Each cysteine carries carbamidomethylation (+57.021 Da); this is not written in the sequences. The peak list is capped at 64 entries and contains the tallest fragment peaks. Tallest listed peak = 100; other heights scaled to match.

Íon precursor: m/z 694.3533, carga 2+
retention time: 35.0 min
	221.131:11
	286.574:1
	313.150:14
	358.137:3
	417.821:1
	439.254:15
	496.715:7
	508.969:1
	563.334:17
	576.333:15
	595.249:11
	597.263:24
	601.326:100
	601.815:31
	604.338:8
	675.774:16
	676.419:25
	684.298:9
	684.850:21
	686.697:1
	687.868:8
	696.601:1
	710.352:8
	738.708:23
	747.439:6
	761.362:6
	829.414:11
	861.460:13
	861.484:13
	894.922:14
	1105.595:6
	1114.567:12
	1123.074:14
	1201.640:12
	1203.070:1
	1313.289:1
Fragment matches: y5 (563.334); y6 (676.419); y12 (1201.640); y12^2 (601.326); int(GGEN) (358.137)
Potential peptides:
1. DAPGGENALAFAVR (prob. 90%)
Mods: none; Elemental formula: C60H94N18O20; Monoisotopic mass: 1386.6892 Da; Matched intensity: 32%; Bonds covered: 3 of 13

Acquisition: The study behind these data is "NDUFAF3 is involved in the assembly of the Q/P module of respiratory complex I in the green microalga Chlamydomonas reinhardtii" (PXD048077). Sample species: Chlamydomonas reinhardtii. Sample conditions: material: purified mitochondria; extract: immunoprecipitation eluate. Protease: trypsin. The spectra were recorded on Q Exactive.